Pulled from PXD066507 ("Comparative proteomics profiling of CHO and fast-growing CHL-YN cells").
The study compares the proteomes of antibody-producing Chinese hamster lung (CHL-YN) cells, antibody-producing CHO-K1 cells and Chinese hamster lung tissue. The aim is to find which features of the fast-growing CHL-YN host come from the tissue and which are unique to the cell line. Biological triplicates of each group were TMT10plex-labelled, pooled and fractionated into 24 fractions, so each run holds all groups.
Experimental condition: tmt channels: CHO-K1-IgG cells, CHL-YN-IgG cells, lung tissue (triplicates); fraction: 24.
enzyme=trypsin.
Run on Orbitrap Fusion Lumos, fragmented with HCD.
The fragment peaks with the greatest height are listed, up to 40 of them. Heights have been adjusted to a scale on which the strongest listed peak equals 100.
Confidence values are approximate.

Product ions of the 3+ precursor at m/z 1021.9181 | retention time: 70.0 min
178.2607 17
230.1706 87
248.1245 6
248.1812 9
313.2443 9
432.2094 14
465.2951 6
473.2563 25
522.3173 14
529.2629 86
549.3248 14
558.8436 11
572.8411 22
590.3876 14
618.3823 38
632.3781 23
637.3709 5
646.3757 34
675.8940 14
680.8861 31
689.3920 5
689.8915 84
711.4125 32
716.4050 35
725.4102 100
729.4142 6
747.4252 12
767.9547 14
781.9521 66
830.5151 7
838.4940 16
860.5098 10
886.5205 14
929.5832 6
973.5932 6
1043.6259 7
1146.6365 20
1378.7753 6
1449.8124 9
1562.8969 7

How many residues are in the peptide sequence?
It contains 22 residues.

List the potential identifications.
[+229.1629]-GADK[+229.1629]VNTFSALLLEPYK[+229.1629]PPSTQ (confidence 0.99)

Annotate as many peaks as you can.
248.1245 (y2 +TQ), 432.2094 (y4 +PS), 529.2629 (y5 +P), 886.5205 (y6 +K[+229.1629]), 1146.6365 (y8 +PY), 473.2563 (b3 +[+229.1629]-GAD), 830.5151 (b4 +K[+229.1629]), 929.5832 (b5 +V), 465.2951 (b5++), 1043.6259 (b6 +N), 522.3173 (b6++), 572.8411 (b7++ +T), 646.3757 (b8++ +F), 1378.7753 (b9 +S), 689.8915 (b9++), 1449.8124 (b10 +A), 725.4102 (b10++), 1562.8969 (b11 +L), 781.9521 (b11++), 838.4940 (b12++ +L), 637.3709 (b8-H2O++), 680.8861 (b9-H2O++), 716.4050 (b10-H2O++), 618.3823 (int. PYK[+229.1629]), 747.4252 (int. EPYK[+229.1629]), 230.1706 (intact tag)

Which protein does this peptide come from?
ATPase Asna1 (ASNA1, A0A061IEH0), residues 335 to 356 (not unique: other genes encoding it, 1).

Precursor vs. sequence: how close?
We calculate m/z 1021.9160, so the error is +2.1 ppm.